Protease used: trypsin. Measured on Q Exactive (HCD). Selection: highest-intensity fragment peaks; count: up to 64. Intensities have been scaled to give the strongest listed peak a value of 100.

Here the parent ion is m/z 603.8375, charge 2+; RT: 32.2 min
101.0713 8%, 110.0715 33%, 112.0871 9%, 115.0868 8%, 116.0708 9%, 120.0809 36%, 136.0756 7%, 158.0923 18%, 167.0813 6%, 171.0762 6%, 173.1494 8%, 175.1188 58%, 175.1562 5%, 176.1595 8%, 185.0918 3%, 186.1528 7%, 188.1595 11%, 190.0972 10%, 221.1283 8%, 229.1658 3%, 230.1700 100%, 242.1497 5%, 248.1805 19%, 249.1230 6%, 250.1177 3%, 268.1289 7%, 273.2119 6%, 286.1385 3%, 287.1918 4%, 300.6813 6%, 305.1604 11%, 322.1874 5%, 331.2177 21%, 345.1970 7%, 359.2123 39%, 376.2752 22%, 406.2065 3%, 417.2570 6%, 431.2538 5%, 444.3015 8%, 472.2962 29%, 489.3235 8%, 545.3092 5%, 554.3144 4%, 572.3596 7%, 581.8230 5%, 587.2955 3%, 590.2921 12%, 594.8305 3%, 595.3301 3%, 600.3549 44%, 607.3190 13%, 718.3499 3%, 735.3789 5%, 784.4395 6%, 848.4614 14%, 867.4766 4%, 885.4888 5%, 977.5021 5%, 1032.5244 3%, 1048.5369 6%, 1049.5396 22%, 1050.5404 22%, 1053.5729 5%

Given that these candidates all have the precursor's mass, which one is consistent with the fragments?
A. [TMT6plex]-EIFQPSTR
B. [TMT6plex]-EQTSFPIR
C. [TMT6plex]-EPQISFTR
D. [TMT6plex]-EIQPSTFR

Chosen: D ([TMT6plex]-EIQPSTFR).

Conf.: 99%
Peak assignments:
* 230.1700 = intact tag
* 175.1188 = y1
* 600.3549 = b3
* 359.2123 = b1
* 120.0809 = imm. F
* 472.2962 = b2
* 331.2177 = a1
* 158.0923 = y1-NH3
* 848.4614 = y7
* 607.3190 = y5
* 590.2921 = y5-NH3
* 305.1604 = y2-NH3
* 112.0871 = imm. R-NH3
* 221.1283 = int(TF-CO)
* 101.0713 = imm. Q
* 444.3015 = a2
* 572.3596 = a3
* 268.1289 = int(PST-H2O)
* 784.4395 = b5
* 167.0813 = int(PS-H2O)
* 249.1230 = int(TF)
* 735.3789 = y6
* 322.1874 = y2
* 242.1497 = int(IQ)
* 885.4888 = b6
* 867.4766 = b6-H2O
* 718.3499 = y6-NH3
* 595.3301 = precursor-H2O²⁺ iso1
* 286.1385 = int(PST)
* 406.2065 = y3-NH3
* 594.8305 = precursor-H2O²⁺
* 185.0918 = int(PS)